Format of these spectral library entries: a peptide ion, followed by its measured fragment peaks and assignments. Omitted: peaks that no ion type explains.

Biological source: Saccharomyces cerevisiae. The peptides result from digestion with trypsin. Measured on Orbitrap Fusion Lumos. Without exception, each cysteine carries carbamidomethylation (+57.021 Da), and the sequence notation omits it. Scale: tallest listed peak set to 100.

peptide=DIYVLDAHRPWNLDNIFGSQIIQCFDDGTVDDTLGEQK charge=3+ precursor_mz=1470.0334
201.123 ... 24% "a2"
229.118 ... 17% "b2"
257.161 ... 15% "y2-H2O"
258.145 ... 17% "y2-NH3"
275.171 ... 18% "y2"
386.203 ... 18% "y3-H2O"
392.182 ... 61% "b3"
461.236 ... 62% "y4"
491.250 ... 36% "b4"
574.320 ... 19% "y5"
675.367 ... 51% "y6"
740.870 ... 13% "b12²⁺"
790.395 ... 48% "b7"
797.411 ... 12% "b13²⁺"
854.926 ... 30% "b14²⁺"
905.421 ... 37% "y8"
911.947 ... 64% "b15²⁺"
927.459 ... 15% "b8"
968.489 ... 47% "b16²⁺"
968.990 ... 64% "b16²⁺ M+1"
1004.489 ... 23% "y9"
1042.023 ... 24% "b17²⁺"
1042.526 ... 36% "b17²⁺ M+1"
1070.534 ... 15% "b18²⁺"
1083.558 ... 87% "b9"
1105.044 ... 15% "b19-H2O²⁺"
1105.542 ... 32% "y10"
1114.053 ... 22% "b19²⁺"
1162.558 ... 77% "y11"
1169.073 ... 27% "b20-H2O²⁺"
1169.574 ... 45% "b20-NH3²⁺"
1178.079 ... 58% "b20²⁺"
1178.580 ... 100% "b20²⁺ M+1"
1234.622 ... 42% "b21²⁺"
1235.123 ... 89% "b21²⁺ M+1"
1277.585 ... 36% "y12"
1291.163 ... 30% "b22²⁺"
1291.665 ... 56% "b22²⁺ M+1"
1355.193 ... 13% "b23²⁺"
1355.693 ... 31% "b23²⁺ M+1"
1392.613 ... 26% "y13"
1464.362 ... 12% "parent-NH3³⁺"
1464.696 ... 35% "parent-NH3³⁺ M+1"
1539.681 ... 24% "y14"
1623.769 ... 12% "b27²⁺"
1624.269 ... 31% "b27²⁺ M+1"
1699.712 ... 34% "y15"
1708.844 ... 23% "b14"
1709.847 ... 28% "b14 M+1"
1810.746 ... 19% "y16-NH3"
1811.749 ... 23% "y16-NH3 M+1"
1827.770 ... 17% "y16"
1940.853 ... 19% "y17"
Reliability: almost certain

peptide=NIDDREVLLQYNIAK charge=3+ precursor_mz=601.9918
200.139 ... 59% "a2"
201.123 ... 5% "y2-NH3"
218.150 ... 14% "y2"
228.134 ... 10% "b2"
242.150 ... 4% "int. LQ"
278.114 ... 6% "int. YN"
331.234 ... 6% "y3"
445.277 ... 9% "y4"
519.256 ... 5% "int. LQYN"
608.340 ... 35% "y5"
673.893 ... 5% "y11²⁺"
719.372 ... 15% "y6-NH3"
726.305 ... 5% "b6-NH3"
731.406 ... 26% "y12²⁺"
736.399 ... 42% "y6"
743.332 ... 13% "b6"
780.408 ... 8% "y13-NH3²⁺"
788.920 ... 100% "y13²⁺"
814.405 ... 6% "a7"
825.374 ... 7% "b7-NH3"
842.400 ... 37% "b7"
845.462 ... 7% "y14²⁺"
849.483 ... 36% "y7"
927.489 ... 5% "a8"
938.458 ... 10% "b8-NH3"
955.484 ... 38% "b8"
962.566 ... 11% "y8"
1068.567 ... 9% "b9"
1359.690 ... 6% "b11"
Reliability: almost certain

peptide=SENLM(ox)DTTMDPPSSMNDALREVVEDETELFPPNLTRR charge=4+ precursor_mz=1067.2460
175.119 ... 4% "y1"
189.087 ... 2% "a2"
217.082 ... 5% "b2"
263.069 ... 3% "int. M(ox)D"
331.125 ... 10% "b3"
416.214 ... 4% "a4"
418.741 ... 2% "y7-NH3²⁺"
427.254 ... 8% "y7²⁺"
444.209 ... 7% "b4"
500.788 ... 2% "y8²⁺"
557.330 ... 2% "y9²⁺"
591.244 ... 3% "b5"
672.375 ... 4% "y11²⁺"
679.388 ... 2% "int. PPNLTR"
706.271 ... 2% "b6"
736.896 ... 12% "y12²⁺"
794.409 ... 2% "y13²⁺"
794.909 ... 2% "y13²⁺ M+1"
807.318 ... 2% "b7"
836.473 ... 4% "y7-NH3"
853.500 ... 7% "y7"
944.473 ... 2% "y24³⁺"
973.480 ... 2% "y25³⁺"
973.816 ... 4% "y25³⁺ M+1"
1005.832 ... 6% "y26³⁺"
1038.183 ... 100% "y27³⁺"
1076.525 ... 3% "y28³⁺"
1076.860 ... 9% "y28³⁺ M+1"
1120.206 ... 2% "y29³⁺"
1120.541 ... 5% "y29³⁺ M+1"
1192.633 ... 4% "y20²⁺"
1225.913 ... 3% "y32³⁺"
1226.247 ... 9% "y32³⁺ M+1"
1499.740 ... 2% "y26-NH3²⁺"
1548.263 ... 3% "y27-NH3²⁺"
Reliability: almost certain